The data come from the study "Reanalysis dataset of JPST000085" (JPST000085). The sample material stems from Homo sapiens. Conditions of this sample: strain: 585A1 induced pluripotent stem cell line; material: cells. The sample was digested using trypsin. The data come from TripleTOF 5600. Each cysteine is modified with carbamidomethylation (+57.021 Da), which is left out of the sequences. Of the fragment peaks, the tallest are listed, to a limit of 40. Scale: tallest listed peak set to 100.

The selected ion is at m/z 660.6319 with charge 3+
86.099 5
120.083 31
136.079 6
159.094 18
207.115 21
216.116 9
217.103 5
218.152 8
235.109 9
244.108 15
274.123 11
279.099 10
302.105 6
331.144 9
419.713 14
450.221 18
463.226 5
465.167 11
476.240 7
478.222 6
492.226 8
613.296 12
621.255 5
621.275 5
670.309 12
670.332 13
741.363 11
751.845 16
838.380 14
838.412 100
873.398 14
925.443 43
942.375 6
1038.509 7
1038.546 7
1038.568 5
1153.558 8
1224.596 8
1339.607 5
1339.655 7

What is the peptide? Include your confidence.
FSGWYDADLSPAGHEEAK
Confidence in the match: 99%

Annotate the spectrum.
218.152 y2
476.240 y4
613.296 y5
670.309 y6
741.363 y7
838.412 y8
419.713 y8²⁺
925.443 y9
463.226 y9²⁺
1038.546 y10
1153.558 y11
1224.596 y12
1339.607 y13
751.845 y14²⁺
873.398 y16²⁺
235.109 b2
942.375 b8
274.123 b3-H2O
207.115 a2
216.116 GW-CO internal
244.108 GW internal
279.099 YD internal
331.144 SGW internal
465.167 YDAD internal
492.226 PAGHE internal
86.099 imm L/I
120.083 imm F
136.079 imm Y
159.094 imm W

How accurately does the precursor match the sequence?
Since the calculated m/z is 660.6305, the error works out to +2.1 ppm.

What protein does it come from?
Phosphoglycerate mutase 1 (PGAM1, P18669), residues 22 to 39.